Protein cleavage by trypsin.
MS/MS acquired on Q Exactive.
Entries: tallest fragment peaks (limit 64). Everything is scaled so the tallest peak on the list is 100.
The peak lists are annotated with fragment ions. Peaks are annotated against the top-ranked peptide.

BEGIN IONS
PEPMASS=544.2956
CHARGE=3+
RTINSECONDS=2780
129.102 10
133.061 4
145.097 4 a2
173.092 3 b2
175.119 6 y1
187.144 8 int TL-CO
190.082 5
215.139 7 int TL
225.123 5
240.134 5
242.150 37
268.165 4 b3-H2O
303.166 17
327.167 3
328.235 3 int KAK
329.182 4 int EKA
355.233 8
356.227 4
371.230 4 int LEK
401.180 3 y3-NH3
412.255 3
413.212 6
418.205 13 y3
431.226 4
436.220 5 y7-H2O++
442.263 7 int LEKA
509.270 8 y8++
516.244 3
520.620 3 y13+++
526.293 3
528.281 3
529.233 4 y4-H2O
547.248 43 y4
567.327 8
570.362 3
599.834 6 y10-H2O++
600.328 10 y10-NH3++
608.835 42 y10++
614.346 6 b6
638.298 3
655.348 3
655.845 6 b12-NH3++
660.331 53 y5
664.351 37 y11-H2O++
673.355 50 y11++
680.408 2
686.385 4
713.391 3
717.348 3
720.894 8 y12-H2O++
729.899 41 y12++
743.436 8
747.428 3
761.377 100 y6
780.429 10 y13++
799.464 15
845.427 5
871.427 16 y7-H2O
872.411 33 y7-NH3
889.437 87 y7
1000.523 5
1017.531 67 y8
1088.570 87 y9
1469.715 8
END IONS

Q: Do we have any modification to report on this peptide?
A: None.

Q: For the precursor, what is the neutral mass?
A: Neutral mass = 3 × (m/z − 1.00728) = 1629.865 Da.

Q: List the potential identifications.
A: ATLEKAKQTLENER - 0.99